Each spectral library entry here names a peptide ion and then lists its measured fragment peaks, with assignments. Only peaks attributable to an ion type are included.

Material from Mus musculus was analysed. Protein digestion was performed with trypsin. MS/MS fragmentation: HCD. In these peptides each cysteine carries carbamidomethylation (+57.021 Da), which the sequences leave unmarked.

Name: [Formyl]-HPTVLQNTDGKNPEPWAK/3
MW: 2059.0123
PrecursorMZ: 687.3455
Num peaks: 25
101.07 39 immonium Q
102.06 34 immonium E
110.07 75 immonium H
129.10 74 y(1)-H2O
130.09 26 y(1)-NH3
138.07 16 a(1)
147.11 52 y(1)
159.09 14 immonium W
166.06 100 b(1)
218.15 34 y(2)
235.12 18 a(2)
346.15 12 b(3)-H2O
355.18 13 internal PWA
364.16 17 b(3)
445.22 29 b(4)-H2O
463.23 22 b(4)
501.28 74 y(4)
576.32 23 b(5)
704.37 15 b(6)
727.38 63 y(6)
799.40 15 y(14)(2+)
841.42 36 y(7)
947.99 23 y(17)(2+)
1141.57 15 y(10)
1356.66 11 y(12)
Probability correct: 0.85